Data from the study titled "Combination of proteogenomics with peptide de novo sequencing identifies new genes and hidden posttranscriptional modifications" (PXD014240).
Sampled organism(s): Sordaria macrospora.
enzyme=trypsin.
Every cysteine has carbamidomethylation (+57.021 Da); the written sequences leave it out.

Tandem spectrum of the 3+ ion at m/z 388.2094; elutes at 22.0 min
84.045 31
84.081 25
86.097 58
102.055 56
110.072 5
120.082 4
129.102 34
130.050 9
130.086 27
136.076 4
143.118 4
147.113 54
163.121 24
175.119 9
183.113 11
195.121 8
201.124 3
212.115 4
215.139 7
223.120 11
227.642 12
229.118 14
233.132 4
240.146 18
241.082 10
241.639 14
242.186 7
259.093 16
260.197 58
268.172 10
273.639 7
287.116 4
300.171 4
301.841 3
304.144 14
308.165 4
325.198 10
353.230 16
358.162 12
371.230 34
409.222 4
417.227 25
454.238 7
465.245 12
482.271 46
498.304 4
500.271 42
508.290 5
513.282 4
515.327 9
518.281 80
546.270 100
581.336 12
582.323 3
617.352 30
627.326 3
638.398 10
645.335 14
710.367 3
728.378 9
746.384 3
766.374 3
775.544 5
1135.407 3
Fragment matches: [(84.045, "E-H2O immonium"), (84.081, "K-NH3 immonium"), (86.097, "L/I immonium"), (102.055, "E immonium"), (129.102, "y1-H2O"), (130.086, "y1-NH3"), (147.113, "y1"), (195.121, "y3 2+"), (201.124, "internal EV-CO"), (229.118, "internal EV"), (240.146, "b2-CH4SO"), (241.082, "internal EE-H2O"), (242.186, "y2-H2O"), (259.093, "internal EE"), (260.197, "y2"), (273.639, "b4 2+"), (287.116, "b2-NH3"), (300.171, "y5-H2O 2+"), (304.144, "b2"), (353.230, "b3-CH4SO"), (358.162, "internal EVE"), (371.230, "y3-H2O"), (417.227, "b3"), (482.271, "b4-CH4SO"), (498.304, "internal RLEV"), (500.271, "y4-H2O"), (508.290, "y8 2+"), (518.281, "y4"), (546.270, "b4"), (581.336, "b5-CH4SO"), (617.352, "y5"), (627.326, "b5-H2O"), (645.335, "b5"), (728.378, "y6-H2O"), (746.384, "y6")]
Shortlist: {"M(ox)RLEVEELK": "99%"}
Mods: oxidation on M1
Calculated mass: 1161.6064 Da
Error: +0.0 ppm
Bond coverage: 8 of 8
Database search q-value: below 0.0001
Taxon: Sordaria macrospora
Neutral mass: 1161.606 Da
Order not fixed by the main ion series: none